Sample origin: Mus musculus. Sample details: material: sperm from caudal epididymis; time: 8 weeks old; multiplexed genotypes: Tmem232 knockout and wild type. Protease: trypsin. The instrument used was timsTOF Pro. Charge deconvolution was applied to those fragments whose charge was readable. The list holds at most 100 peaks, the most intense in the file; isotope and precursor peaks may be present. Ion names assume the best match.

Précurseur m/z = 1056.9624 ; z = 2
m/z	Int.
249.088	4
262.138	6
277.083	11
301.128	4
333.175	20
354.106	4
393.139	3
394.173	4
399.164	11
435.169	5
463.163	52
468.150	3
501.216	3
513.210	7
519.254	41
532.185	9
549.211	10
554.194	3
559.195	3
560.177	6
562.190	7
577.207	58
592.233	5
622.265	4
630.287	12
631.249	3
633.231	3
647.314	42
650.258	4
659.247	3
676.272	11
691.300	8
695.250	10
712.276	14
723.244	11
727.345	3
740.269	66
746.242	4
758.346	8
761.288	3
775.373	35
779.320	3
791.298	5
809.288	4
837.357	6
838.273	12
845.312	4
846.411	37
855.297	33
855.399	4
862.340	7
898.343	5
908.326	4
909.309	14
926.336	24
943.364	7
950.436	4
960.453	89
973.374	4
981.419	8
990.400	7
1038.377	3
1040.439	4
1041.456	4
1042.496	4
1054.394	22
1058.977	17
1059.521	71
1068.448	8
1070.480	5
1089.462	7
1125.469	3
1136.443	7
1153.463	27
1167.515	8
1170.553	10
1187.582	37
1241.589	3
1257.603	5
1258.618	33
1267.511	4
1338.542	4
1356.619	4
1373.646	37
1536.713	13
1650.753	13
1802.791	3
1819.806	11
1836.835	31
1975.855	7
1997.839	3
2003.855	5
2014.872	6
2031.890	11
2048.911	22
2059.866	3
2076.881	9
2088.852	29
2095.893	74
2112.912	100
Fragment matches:
| m/z | ion |
|---|---|
| 262.138 | y2+ |
| 333.175 | y3+ |
| 519.254 | y4+ |
| 647.314 | y5+ |
| 775.373 | y6+ |
| 846.411 | y7+ |
| 960.453 | y8+ |
| 1059.521 | y9+ |
| 1187.582 | y10+ |
| 1258.618 | y11+ |
| 1373.646 | y12+ |
| 1536.713 | y13+ |
| 1650.753 | y14+ |
| 1836.835 | y15+ |
| 277.083 | b2+ |
| 463.163 | b3+ |
| 577.207 | b4+ |
| 740.269 | b5+ |
| 855.297 | b6+ |
| 926.336 | b7+ |
| 1054.394 | b8+ |
| 1153.463 | b9+ |
| 1267.511 | b10+ |
| 1338.542 | b11+ |
| 630.287 | y5-NH3+ |
| 758.346 | y6-NH3+ |
| 1042.496 | y9-NH3+ |
| 1170.553 | y10-NH3+ |
| 1241.589 | y11-NH3+ |
| 1356.619 | y12-NH3+ |
| 1819.806 | y15-NH3+ |
| 399.164 | b3-CH4SO+ |
| 513.210 | b4-CH4SO+ |
| 559.195 | b4-H2O+ |
| 560.177 | b4-NH3+ |
| 676.272 | b5-CH4SO+ |
| 723.244 | b5-NH3+ |
| 791.298 | b6-CH4SO+ |
| 838.273 | b6-NH3+ |
| 862.340 | b7-CH4SO+ |
| 908.326 | b7-H2O+ |
| 909.309 | b7-NH3+ |
| 990.400 | b8-CH4SO+ |
| 1089.462 | b9-CH4SO+ |
| 1136.443 | b9-NH3+ |
| 249.088 | a2+ |
| 435.169 | a3+ |
| 549.211 | a4+ |
| 712.276 | a5+ |
| 898.343 | a7+ |
| 1125.469 | a9+ |
| 2112.912 | prec+ |
| 301.128 | WN internal |
| 393.139 | NYD internal |
Hits:
1) M(+15.99)EWNYDAQVNAQQWADK (high, 99%)
Chemical formula: C92H129N25O31S
Intensity explained: 76%
Cleavages seen: 14 of 16
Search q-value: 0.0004
Protein match: Cysteine-rich secretory protein 1 (Crisp1, Q03401)
Taxon: Mus musculus